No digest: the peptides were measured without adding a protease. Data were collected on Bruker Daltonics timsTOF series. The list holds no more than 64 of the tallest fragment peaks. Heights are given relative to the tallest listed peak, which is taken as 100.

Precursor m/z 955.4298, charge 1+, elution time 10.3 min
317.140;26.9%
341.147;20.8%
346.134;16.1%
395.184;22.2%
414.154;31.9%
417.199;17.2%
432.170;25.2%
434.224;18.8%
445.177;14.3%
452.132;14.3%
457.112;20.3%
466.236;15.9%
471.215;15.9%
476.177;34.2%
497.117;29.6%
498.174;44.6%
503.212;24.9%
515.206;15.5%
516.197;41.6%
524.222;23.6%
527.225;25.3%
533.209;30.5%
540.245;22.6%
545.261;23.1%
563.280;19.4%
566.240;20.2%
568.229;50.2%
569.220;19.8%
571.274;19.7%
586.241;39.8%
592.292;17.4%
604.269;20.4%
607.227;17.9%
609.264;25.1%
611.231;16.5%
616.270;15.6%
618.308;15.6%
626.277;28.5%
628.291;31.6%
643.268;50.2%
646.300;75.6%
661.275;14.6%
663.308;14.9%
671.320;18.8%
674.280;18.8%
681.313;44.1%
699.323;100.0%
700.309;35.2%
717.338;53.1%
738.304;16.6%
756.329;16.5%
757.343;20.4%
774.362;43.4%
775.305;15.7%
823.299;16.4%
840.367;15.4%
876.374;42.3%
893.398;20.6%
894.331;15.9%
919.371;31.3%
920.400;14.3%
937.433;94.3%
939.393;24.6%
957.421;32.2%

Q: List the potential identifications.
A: ISESQTAGY
Estimated confidence: 95%
Alternative assignments: -

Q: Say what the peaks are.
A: int(SQT) 317.140 | b4 417.199 | int(SESQ) 432.170 | b5 545.261 | y6-NH3 609.264 | a6 618.308 | y6 626.277 | b6-H2O 628.291 | b6 646.300 | b7-H2O 699.323 | b7-NH3 700.309 | b7 717.338 | y7-NH3 738.304 | b8-NH3 757.343 | b8 774.362 | precursor-H2O 937.433